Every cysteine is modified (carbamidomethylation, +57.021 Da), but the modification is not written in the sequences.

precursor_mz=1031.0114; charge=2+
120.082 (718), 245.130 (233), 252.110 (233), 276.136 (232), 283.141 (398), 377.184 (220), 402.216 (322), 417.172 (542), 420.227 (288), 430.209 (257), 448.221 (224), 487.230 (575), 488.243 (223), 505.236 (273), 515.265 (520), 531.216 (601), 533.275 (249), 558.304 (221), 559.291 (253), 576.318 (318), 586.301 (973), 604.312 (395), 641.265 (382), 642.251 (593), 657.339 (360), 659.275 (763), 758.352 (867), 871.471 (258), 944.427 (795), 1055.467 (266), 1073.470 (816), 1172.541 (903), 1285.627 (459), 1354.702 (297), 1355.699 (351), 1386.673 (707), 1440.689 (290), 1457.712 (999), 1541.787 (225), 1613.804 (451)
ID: AATGFGVATLVEWVQNHSSS
Est. probability: 99%
Could also be: none found
Formula: C91H137N25O30
Theoretical neutral mass: 2059.9963 Da
Mass error: +5.8 ppm
Explained intensity: 83%
Bonds covered: 12 of 19
Neutral mass: 2060.008 Da
Peak identities: immonium F (120.082), NH internal (252.110), b4-H2O (283.141), ATGF internal (377.184), y4 (417.172), a5 (420.227), b5-H2O (430.209), b5 (448.221), b6-H2O (487.230), b6 (505.236), y5 (531.216), a7 (576.318), b7-H2O (586.301), b7 (604.312), y6-H2O (641.265), y6-NH3 (642.251), b8-H2O (657.339), y6 (659.275), y7 (758.352), b10-H2O (871.471), y8 (944.427), y9-H2O (1055.467), y9 (1073.470), y10 (1172.541), y11 (1285.627), y12 (1386.673), y13-NH3 (1440.689), y13 (1457.712), y15 (1613.804)

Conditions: Source species: Arabidopsis thaliana. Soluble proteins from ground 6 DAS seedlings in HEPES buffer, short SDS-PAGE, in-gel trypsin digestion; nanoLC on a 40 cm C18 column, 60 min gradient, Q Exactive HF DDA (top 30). Sample conditions: strain: Col-0; genotype: wild type; material: seedlings (cotyledons); treatment: none (no lincomycin); time: 6 days after sowing; extract: soluble protein fraction. Protease: trypsin.